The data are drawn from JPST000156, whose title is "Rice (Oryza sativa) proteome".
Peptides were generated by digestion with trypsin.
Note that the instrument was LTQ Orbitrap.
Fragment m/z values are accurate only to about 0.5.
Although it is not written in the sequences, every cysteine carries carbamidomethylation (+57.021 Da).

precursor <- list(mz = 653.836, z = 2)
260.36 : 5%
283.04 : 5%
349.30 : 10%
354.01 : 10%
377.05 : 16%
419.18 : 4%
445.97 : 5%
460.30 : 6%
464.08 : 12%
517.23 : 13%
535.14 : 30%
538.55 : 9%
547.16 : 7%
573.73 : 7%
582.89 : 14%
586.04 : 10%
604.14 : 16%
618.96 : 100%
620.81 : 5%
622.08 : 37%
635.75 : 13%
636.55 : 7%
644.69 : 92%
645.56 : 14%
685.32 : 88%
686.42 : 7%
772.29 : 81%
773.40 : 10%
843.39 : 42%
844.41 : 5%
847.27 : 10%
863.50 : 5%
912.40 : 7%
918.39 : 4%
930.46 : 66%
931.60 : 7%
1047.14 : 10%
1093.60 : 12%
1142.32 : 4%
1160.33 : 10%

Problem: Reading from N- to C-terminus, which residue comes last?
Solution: Lysine, i.e. K.

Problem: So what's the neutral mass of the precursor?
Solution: M = (m/z − 1.00728) × 2 = 1305.657 Da.

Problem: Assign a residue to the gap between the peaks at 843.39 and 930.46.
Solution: The peaks are 87.07 apart, matching serine (S) with residue mass 87.03.

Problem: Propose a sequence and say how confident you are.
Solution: AAAYSASPGAAELK, near certain

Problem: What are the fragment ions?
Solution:
mz,ion
377.05,b4
445.97,b5-H2O
460.30,y4
464.08,b5
517.23,b6-H2O
535.14,b6
547.16,y11++
573.73,y12-H2O++
582.89,y12++
604.14,b7-H2O
622.08,b7
644.69,prec-H2O++
685.32,y7
686.42,y7 iso1
772.29,y8
773.40,y8 iso1
843.39,y9
844.41,y9 iso1
847.27,b10
912.40,y10-H2O
918.39,b11
930.46,y10
931.60,y10 iso1
1093.60,y11
1142.32,b13-H2O
1160.33,b13

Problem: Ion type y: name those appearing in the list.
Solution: y4, y7, y8, y9, y10, y11 and y12.

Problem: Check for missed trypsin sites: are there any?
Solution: No site was missed.